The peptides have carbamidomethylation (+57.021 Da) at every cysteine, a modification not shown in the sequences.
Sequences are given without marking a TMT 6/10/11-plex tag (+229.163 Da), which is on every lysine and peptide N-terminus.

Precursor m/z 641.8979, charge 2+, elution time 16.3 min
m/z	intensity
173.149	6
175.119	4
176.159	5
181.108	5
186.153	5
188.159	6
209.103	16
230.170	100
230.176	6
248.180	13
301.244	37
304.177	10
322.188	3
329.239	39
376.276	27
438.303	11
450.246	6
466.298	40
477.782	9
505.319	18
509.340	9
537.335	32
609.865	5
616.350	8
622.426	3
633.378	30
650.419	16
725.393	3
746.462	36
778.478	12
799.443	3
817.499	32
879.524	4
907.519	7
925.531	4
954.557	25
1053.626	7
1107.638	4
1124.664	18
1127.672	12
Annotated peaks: internal-HA-CO at 181.108; internal-HA at 209.103; whole tag at 230.170; a1 at 301.244; internal-HAL at 322.188; b1 at 329.239; y1 at 376.276; a2 at 438.303; internal-HALQ at 450.246; b2 at 466.298; y6(2+) at 477.782; y2 at 505.319; a3 at 509.340; b3 at 537.335; y3-NH3 at 616.350; a4 at 622.426; y3 at 633.378; b4 at 650.419; y4 at 746.462; b5 at 778.478; y5 at 817.499; a6 at 879.524; b6 at 907.519; y6 at 954.557
Best match: VHALQEK (very strong)
Chemical formula: C52[13C]8H101N13[15N]2O15 | Theoretical neutral mass: 1281.7811 Da | Precursor error: +0.1 ppm | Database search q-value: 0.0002 | Measured neutral mass: 1281.781 Da | Residues whose order the peaks leave open: none

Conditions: The sample under study is from Rattus norvegicus. The sample: material: whole brain. The enzyme used for digestion was trypsin. Acquisition details: instrument Orbitrap Fusion, fragmentation HCD.